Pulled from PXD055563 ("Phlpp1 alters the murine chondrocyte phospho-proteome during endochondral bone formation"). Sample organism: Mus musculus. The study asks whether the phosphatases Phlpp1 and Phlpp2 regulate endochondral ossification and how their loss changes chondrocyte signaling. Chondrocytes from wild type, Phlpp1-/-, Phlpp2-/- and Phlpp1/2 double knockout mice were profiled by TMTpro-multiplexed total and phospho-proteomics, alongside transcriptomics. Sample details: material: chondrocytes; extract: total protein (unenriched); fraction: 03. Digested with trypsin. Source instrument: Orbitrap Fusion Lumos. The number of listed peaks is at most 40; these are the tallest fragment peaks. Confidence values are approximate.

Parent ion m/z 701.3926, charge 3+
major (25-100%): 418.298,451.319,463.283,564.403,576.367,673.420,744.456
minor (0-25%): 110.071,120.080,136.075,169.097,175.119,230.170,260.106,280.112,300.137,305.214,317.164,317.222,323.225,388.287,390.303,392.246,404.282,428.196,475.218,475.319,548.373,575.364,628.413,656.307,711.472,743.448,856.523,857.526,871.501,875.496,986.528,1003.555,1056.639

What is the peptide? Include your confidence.
[+304.2071]-SAIPAMQLDC[+57.0215]FIK[+304.2071]
P(correct): 99%

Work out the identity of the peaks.
451.32 y(1), 564.40 y(2), 711.47 y(3), 871.50 y(4), 986.53 y(5), 392.25 b(1), 463.28 b(2), 576.37 b(3), 673.42 b(4), 744.46 b(5), 875.50 b(6), 1003.56 b(7), 548.37 a(3), 169.10 internal-PA, 260.11 internal-MQ, 300.14 internal-PAM, 428.20 internal-PAMQ, 656.31 internal-PAMQLD, 120.08 immonium F, 305.21 cleaved tag

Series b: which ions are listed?
b1, b2, b3, b4, b5, b6 and b7.